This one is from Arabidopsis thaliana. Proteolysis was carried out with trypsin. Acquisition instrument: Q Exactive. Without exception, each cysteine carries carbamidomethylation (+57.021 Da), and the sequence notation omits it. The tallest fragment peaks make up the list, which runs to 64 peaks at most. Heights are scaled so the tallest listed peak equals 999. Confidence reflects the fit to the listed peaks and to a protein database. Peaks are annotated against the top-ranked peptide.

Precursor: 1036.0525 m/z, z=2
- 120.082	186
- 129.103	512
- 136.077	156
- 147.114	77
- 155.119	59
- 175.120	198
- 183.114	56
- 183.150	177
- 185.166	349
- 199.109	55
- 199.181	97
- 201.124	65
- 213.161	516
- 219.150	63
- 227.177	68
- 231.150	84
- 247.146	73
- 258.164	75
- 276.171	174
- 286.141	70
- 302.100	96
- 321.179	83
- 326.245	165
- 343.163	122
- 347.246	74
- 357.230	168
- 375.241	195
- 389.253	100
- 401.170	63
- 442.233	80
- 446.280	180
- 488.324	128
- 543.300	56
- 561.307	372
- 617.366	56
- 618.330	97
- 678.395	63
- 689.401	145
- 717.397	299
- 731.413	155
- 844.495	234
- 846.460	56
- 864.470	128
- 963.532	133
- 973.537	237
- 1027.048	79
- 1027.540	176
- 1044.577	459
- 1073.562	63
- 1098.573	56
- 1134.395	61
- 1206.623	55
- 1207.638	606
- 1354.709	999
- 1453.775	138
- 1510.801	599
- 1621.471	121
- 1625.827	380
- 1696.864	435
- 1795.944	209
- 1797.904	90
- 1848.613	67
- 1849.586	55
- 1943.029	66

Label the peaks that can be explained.
120.082 Imm-F | 136.077 Imm-Y | 175.120 y1 | 185.166 internal-VL-CO | 213.161 internal-VL | 219.150 internal-FV-CO | 247.146 internal-FV | 258.164 b2-H2O | 276.171 b2 | 286.141 internal-VAD | 343.163 internal-NEV | 347.246 a3 | 357.230 b3-H2O | 375.241 b3 | 389.253 y3 | 446.280 b4 | 488.324 y4 | 543.300 b5-H2O | 561.307 b5 | 617.366 y5 | 618.330 b6 | 689.401 a7 | 717.397 b7 | 731.413 y6 | 844.495 y7 | 846.460 b8-H2O | 864.470 b8 | 973.537 y8 | 1027.048 precursor-H2O++ | 1027.540 b9 | 1044.577 y9 | 1098.573 b10 | 1207.638 y10 | 1354.709 y11 | 1453.775 y12 | 1510.801 y13 | 1625.827 y14 | 1696.864 y15 | 1795.944 b16

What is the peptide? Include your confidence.
KFVADGVFYAELNEVLTR
Posterior probability: 99%

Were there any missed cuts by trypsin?
The peptide has 1, after K1.

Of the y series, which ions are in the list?
y1, y3, y4, y5, y6, y7, y8, y9, y10, y11, y12, y13, y14 and y15.